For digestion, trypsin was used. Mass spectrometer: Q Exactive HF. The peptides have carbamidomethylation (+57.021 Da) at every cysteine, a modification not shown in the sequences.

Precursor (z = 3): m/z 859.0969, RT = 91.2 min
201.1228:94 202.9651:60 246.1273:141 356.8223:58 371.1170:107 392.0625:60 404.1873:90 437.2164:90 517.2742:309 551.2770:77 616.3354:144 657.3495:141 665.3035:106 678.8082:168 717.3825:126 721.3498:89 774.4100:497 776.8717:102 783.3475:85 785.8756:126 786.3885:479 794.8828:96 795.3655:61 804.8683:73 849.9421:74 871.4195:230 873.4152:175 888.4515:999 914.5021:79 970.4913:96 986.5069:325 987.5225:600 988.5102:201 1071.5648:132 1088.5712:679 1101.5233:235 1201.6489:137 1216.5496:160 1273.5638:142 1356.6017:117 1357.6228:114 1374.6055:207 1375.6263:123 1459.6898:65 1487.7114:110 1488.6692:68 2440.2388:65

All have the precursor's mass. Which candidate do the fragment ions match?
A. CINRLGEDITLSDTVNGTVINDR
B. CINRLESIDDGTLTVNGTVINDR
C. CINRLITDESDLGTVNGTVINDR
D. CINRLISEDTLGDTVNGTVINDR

B, namely CINRLESIDDGTLTVNGTVINDR. Ion types: b and y; matched: 11 for A, 21 for B, 12 for C and 14 for D.

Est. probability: 99%
Annotated peaks:
  201.1228 int SI
  246.1273 a2
  404.1873 y3
  437.2164 b7(2+)
  517.2742 y4
  551.2770 b9(2+)
  616.3354 y5
  657.3495 b5
  678.8082 b12-H2O(2+)
  717.3825 y6
  774.4100 y7
  785.8756 b14-H2O(2+)
  786.3885 b6
  794.8828 b14(2+)
  871.4195 y8-NH3
  873.4152 b7
  888.4515 y8
  970.4913 y9-NH3
  986.5069 b8
  987.5225 y9
  1088.5712 y10
  1101.5233 b9
  1201.6489 y11
  1216.5496 b10
  1273.5638 b11
  1356.6017 b12-H2O
  1357.6228 b12-NH3
  1374.6055 b12
  1487.7114 b13